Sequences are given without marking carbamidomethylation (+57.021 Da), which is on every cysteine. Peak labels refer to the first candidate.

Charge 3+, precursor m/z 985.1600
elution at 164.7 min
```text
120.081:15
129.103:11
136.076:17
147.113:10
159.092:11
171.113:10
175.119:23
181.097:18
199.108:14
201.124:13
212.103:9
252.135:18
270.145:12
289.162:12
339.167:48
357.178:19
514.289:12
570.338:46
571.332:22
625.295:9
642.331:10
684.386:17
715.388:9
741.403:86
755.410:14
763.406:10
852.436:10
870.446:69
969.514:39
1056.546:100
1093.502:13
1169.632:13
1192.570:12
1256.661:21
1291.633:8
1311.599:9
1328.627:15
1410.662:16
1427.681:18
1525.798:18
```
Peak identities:
mz,ion
175.119,y1 +R
289.162,y2 +N
570.338,y5 +PAL
684.386,y6 +N
741.403,y7 +G
870.446,y8 +E
969.514,y9 +V
1056.546,y10 +S
1169.632,y11 +I
1256.661,y12 +S
1525.798,y15 +PTA
763.406,y15++
642.331,b5
755.410,b6 +L
1328.627,b11
1427.681,b12 +V
625.295,b5-NH3
1311.599,b11-NH3
1410.662,b12-NH3
201.124,a2
171.113,int. PT-CO
181.097,int. PT-H2O
199.108,int. PT
212.103,int. NP
252.135,int. PTA-H2O
270.145,int. PTA
357.178,int. PTAS
159.092,Imm-W
First choice: LDLWNLNNDTEVPTASISVEGNPALNR with an M+1 precursor
Assignment confidence: very likely, 90%
Modifications: none | Molecular formula: C127H202N36O45 | Backbone bonds with an ion: 14 of 26 | Taxon: Homo sapiens | Residues whose order the peaks leave open: L1-N5, N7-E11, P13-A15, P23-L25

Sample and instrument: Sample species: Homo sapiens. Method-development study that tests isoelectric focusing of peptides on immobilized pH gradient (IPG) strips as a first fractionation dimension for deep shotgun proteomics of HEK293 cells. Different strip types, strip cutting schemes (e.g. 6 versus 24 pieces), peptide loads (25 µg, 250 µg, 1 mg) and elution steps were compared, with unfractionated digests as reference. Experimental condition: run type: fraction series; strain: HEK293; material: cells; dose: 250 µg peptide; fraction: 02. Peptides were produced with trypsin as the protease. Frag. method: HCD.